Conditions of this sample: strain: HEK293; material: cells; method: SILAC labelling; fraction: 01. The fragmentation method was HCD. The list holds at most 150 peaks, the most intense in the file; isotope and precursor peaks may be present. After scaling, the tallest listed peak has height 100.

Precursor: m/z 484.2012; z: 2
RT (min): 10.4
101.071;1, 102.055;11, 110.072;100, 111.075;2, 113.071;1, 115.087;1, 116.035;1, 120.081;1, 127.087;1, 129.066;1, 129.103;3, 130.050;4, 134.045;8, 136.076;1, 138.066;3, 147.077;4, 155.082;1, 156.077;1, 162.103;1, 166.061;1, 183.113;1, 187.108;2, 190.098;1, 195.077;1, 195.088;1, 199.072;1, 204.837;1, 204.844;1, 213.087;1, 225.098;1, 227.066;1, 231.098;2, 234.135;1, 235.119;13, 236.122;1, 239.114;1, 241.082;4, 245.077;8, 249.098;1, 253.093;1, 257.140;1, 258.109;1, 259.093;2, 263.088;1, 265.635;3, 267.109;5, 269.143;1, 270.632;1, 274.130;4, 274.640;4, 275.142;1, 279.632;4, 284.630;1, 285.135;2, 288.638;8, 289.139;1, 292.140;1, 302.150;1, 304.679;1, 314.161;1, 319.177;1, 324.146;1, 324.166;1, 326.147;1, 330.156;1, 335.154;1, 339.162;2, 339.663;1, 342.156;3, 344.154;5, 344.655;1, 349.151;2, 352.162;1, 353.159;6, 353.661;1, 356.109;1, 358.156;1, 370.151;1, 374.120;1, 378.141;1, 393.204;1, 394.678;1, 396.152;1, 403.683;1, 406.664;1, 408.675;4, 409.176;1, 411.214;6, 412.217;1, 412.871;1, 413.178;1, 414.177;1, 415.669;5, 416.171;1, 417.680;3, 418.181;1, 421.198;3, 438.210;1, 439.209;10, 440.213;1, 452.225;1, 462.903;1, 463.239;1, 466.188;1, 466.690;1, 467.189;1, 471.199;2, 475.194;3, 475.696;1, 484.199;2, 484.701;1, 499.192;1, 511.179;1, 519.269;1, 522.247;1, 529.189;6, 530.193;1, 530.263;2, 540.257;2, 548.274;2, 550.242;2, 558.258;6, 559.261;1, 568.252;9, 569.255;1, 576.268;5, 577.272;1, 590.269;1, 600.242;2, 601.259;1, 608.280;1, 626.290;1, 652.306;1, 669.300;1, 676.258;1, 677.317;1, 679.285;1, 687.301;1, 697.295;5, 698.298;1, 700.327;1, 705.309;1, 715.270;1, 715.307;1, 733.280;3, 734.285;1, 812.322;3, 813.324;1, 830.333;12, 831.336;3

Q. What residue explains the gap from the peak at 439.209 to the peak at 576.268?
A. Taking the difference yields 137.059, in agreement with histidine (H), residue mass 137.059.

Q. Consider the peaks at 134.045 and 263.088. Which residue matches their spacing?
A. The step is 129.043; glutamate (E) has residue mass 129.043 and matches it.

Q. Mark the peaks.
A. 134.045: y1; 263.088: y2; 529.189: y4; 676.258: y5; 733.280: y6; 830.333: y7; 415.669: y7++; 235.119: b2; 292.140: b3; 439.209: b4; 576.268: b5; 288.638: b5++; 705.309: b6; 353.159: b6++; 417.680: b7++; 116.035: y1-H2O; 245.077: y2-H2O; 374.120: y3-H2O; 511.179: y4-H2O; 715.270: y6-H2O; 812.322: y7-H2O; 406.664: y7-H2O++; 274.130: b3-H2O; 421.198: b4-H2O; 558.258: b5-H2O; 279.632: b5-H2O++; 687.301: b6-H2O; 344.154: b6-H2O++; 408.675: b7-H2O++; 411.214: a4; 548.274: a5; 677.317: a6; 475.194: p-H2O++; 484.199: p++; 127.087: PG-CO internal; 155.082: PG internal; 231.098: Q(deam)E-CO internal; 239.114: HQ(deam)-CO internal; 241.082: Q(deam)E-H2O internal; 257.140: FH-CO internal; 259.093: Q(deam)E internal; 267.109: HQ(deam) internal; 285.135: FH internal; 302.150: PGF internal; 342.156: GFH internal; 378.141: HQ(deam)E-H2O internal; 396.152: HQ(deam)E internal; 414.177: FHQ(deam) internal; 471.199: GFHQ(deam) internal; 568.252: PGFHQ(deam) internal; 697.295: PGFHQ(deam)E internal; 102.055: E immonium; 110.072: H immonium; 120.081: F immonium; 111.075: H immonium M+1; 236.122: b2 M+1; 289.139: b5++ M+1; 344.655: b6-H2O++ M+1; 353.661: b6++ M+1; 409.176: b7-H2O++ M+1; 412.217: a4 M+1; 416.171: y7++ M+1; 418.181: b7++ M+1; 440.213: b4 M+1; 475.696: p-H2O++ M+1; 484.701: p++ M+1; 530.193: y4 M+1; 559.261: b5-H2O M+1; 569.255: PGFHQ(deam) internal M+1; 577.272: b5 M+1; 698.298: PGFHQ(deam)E internal M+1; 734.285: y6 M+1; 813.324: y7-H2O M+1; 831.336: y7 M+1

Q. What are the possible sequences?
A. HPGFHQ(deam)ED (99%)

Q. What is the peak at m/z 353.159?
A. That peak, m/z 353.159, is b6++: the first 6 residues (HPGFHQ), charge 2+.

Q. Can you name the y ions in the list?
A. y1, y2, y4, y5, y6 and y7.

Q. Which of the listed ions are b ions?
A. b2, b3, b4, b5, b6 and b7.